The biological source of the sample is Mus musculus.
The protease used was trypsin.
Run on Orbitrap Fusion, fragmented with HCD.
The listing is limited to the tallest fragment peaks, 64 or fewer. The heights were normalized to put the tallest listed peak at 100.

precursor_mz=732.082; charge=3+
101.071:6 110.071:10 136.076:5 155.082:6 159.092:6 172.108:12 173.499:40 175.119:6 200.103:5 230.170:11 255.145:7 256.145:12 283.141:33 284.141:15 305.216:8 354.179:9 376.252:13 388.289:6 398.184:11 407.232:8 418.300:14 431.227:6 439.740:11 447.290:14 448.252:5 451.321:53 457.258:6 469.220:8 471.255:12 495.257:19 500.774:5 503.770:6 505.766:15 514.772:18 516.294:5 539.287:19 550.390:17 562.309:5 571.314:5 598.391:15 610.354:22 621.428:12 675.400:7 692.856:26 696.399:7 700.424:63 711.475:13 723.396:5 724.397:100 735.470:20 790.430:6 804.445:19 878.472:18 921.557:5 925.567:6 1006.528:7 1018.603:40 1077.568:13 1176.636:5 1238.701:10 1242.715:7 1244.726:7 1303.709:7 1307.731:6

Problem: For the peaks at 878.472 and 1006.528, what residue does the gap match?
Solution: With a residue mass of 128.059, glutamine (Q) matches the gap of 128.056.

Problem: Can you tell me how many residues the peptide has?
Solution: A total of 15 residues.

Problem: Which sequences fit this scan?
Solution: [TMTpro]-AAYNPGQAVPWNAVK[TMTpro] - 0.99

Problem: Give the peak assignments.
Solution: b(4) (724.40) | y(1) (451.32) | y(6) (1018.60) | int. PGQ (283.14) | b(3) (610.35) | y(4) (735.47) | b(6) (878.47) | y(2) (550.39) | b(2) (447.29) | b(1) (376.25) | b(8) (1077.57) | y(3) (621.43) | int. PWN (398.18) | int. PGQA (354.18) | int. PWNA (469.22) | cleaved tag (305.22) | a(4) (696.40) | b(7) (1006.53) | immonium Q (101.07) | immonium W (159.09) | y(5) (921.56) | b(9) (1176.64) | immonium Y (136.08)

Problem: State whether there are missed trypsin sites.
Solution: Zero missed sites.

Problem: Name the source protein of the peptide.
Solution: Cell cycle and apoptosis regulator protein 2 (Ccar2, Q8VDP4), residues 98 to 112.

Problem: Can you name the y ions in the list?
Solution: y1, y2, y3, y4, y5 and y6.